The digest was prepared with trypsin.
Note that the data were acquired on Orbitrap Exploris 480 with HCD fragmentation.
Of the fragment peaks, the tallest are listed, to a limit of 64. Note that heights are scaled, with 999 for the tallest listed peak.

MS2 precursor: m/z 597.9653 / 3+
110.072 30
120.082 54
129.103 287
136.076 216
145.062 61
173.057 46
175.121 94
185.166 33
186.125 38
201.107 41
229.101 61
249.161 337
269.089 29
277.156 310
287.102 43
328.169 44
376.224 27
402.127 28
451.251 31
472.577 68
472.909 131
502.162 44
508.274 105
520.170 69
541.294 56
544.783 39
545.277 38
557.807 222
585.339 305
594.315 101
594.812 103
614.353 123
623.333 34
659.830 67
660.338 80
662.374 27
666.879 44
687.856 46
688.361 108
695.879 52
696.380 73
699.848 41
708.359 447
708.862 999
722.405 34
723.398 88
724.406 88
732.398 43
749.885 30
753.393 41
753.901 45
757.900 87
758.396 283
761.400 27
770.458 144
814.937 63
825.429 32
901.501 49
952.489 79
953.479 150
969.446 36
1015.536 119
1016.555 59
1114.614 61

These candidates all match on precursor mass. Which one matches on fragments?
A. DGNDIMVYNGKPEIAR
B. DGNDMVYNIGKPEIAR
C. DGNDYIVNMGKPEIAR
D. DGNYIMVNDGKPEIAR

C - DGNDYIVNMGKPEIAR.

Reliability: 0.99
Assignments: y1 175.121; y5 585.339; y7 770.458; y8 901.501; y8++ 451.251; y9 1015.536; y9++ 508.274; y10 1114.614; y10++ 557.807; y11++ 614.353; y12++ 695.879; y13++ 753.393; b2 173.057; b3 287.102; b4 402.127; b3-H2O 269.089; a2 145.062; YIV internal 376.224; immonium Y 136.076; y12++ 13C 696.380